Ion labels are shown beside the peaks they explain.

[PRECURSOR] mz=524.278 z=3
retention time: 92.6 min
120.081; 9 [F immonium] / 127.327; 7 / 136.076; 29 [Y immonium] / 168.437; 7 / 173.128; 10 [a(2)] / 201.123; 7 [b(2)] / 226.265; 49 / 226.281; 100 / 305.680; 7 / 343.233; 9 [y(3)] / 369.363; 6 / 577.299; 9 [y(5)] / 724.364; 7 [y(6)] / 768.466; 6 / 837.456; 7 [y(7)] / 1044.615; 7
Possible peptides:
* SLEQIYLFSM(+15.99)PVK | 0.90
Formula: C73H115N15O21S
Monoisotopic mass: 1569.8113 Da
Explained intensity: 31%
Cleavages seen: 5 of 12
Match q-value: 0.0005
From protein: Small ribosomal subunit protein uS5 (CHLRE_01g039250v5, A0A2K3E794)
Residues: 75-87
Taxon: Chlamydomonas reinhardtii
Residues the ladder does not order: S1-L2, E3-Y6, S9-M10, P11-K13

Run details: Organisms in this study: Synechocystis sp. PCC 6803 and Chlamydomonas reinhardtii. Experimental condition: extract: co-immunoprecipitation eluate, in-gel trypsin digest. Peptides were generated by digestion with trypsin. The data were collected using HCD fragmentation.